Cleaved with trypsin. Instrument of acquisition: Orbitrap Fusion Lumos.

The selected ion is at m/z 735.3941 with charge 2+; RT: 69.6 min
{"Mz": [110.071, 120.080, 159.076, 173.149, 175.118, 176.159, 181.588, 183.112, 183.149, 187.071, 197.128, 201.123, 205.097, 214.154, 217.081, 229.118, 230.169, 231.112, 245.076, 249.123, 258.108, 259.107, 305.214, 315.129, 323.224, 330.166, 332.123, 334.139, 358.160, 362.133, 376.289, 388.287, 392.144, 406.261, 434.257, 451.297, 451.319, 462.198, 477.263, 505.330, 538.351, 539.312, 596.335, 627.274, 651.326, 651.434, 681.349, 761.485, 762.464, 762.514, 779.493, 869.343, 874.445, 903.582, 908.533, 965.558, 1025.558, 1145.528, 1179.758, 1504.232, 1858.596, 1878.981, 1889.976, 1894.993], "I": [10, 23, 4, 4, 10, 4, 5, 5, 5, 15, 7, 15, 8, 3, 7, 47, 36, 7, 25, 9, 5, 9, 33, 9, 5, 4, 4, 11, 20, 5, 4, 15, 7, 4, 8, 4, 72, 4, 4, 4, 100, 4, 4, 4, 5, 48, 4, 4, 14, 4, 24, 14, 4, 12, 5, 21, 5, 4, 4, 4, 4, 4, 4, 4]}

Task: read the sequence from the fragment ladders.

The neutral mass calculated from the precursor m/z 735.3941 and charge 2+ is 1468.774 Da.

We read the y series from the C-terminus, starting from water plus a proton (19.018):
y1 451.319: +432.301 = K(+304.21)
y2 538.351: +87.032 = S
y3 651.434: +113.083 = L/I
y4 779.493: +128.059 = Q
y5 908.533: +129.040 = E
y6 965.558: +57.025 = G
Beyond the last y ion, up to the whole peptide (MH+): 504.22 = an unassigned stretch

b series from the N-terminal end, starting value H+ (1.007):
b2 229.118: +228.111 = possibly D + L/I, or E + V, or M + P (order not shown)
b3 358.160: +129.042 = E

From b 358.160, y 965.558 and the neutral mass: 147.07 = F

So far the sequence reads (228.111 Da)EFGEQLSK(tmtpro), with masses in place of the unread parts. I and L are not distinguished.

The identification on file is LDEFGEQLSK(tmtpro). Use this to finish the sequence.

228.111 = LD (calculated 228.111)
The whole peptide comes to 1468.773 Da, against 1468.774 measured.

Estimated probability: 99%
Fragment ions:
| m/z | ion |
|---|---|
| 451.319 | y1 |
| 538.351 | y2 |
| 651.434 | y3 |
| 779.493 | y4 |
| 908.533 | y5 |
| 965.558 | y6 |
| 229.118 | b2 |
| 358.160 | b3 |
| 761.485 | y4-H2O |
| 762.464 | y4-NH3 |
| 201.123 | a2 |
| 330.166 | a3 |
| 159.076 | GE-CO internal |
| 187.071 | GE internal |
| 205.097 | FG internal |
| 217.081 | DE-CO internal |
| 245.076 | DE internal |
| 258.108 | EQ internal |
| 315.129 | GEQ internal |
| 334.139 | EFG internal |
| 392.144 | DEF internal |
| 462.198 | FGEQ internal |
| 120.080 | imm F |
| 305.214 | whole tag |